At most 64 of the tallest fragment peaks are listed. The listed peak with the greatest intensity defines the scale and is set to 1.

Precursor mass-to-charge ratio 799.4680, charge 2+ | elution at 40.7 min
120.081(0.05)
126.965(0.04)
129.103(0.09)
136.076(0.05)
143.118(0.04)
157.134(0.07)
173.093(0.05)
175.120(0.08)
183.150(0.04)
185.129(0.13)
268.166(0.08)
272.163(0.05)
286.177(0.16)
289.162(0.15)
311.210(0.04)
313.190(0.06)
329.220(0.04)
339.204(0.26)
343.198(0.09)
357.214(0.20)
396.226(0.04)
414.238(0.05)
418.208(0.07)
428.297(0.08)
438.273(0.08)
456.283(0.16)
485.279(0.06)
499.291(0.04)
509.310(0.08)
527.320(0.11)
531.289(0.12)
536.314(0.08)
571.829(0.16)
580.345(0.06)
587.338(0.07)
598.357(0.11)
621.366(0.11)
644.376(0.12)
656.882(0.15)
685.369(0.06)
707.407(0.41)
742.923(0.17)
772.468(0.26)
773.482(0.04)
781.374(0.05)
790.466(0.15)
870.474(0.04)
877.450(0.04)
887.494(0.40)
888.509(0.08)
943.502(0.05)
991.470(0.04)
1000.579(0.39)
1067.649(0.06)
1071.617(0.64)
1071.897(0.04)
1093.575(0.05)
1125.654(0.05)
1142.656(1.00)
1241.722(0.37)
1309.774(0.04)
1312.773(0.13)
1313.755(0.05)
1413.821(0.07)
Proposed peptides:
1. LATAVAAIDKILENR 99%
Precursor mass error: +1.0 ppm | Explained intensity: 84% | Backbone bonds with an ion: 14 of 14 | Species: Cellulophaga lytica | Neutral mass: 1596.921 Da | Order not shown by the fragments: none
Ions assigned: 175.120 is y1+ | 289.162 is y2+ | 418.208 is y3+ | 531.289 is y4+ | 644.376 is y5+ | 772.468 is y6+ | 887.494 is y7+ | 1000.579 is y8+ | 1071.617 is y9+ | 536.314 is y9++ | 1142.656 is y10+ | 571.829 is y10++ | 1241.722 is y11+ | 621.366 is y11++ | 1312.773 is y12+ | 656.882 is y12++ | 1413.821 is y13+ | 707.407 is y13++ | 742.923 is y14++ | 185.129 is b2+ | 286.177 is b3+ | 357.214 is b4+ | 456.283 is b5+ | 527.320 is b6+ | 598.357 is b7+ | 1067.649 is b11+ | 1309.774 is b13+ | 870.474 is y7-NH3+ | 268.166 is b3-H2O+ | 339.204 is b4-H2O+ | 438.273 is b5-H2O+ | 509.310 is b6-H2O+ | 580.345 is b7-H2O+ | 157.134 is a2+ | 329.220 is a4+ | 790.466 is precursor-H2O++ | 173.093 is internal AT | 272.163 is internal TAV | 343.198 is internal ATAV

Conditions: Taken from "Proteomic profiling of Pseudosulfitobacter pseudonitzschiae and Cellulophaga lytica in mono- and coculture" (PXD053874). Species listed for the study: Cellulophaga lytica and Pseudosulfitobacter pseudonitzschiae. Sample conditions: material: cells from agar colonies; medium: RMAR agar (1.2% agar). Protein digestion was performed with trypsin. MS2 spectra: HCD, acquired on Orbitrap Exploris 480.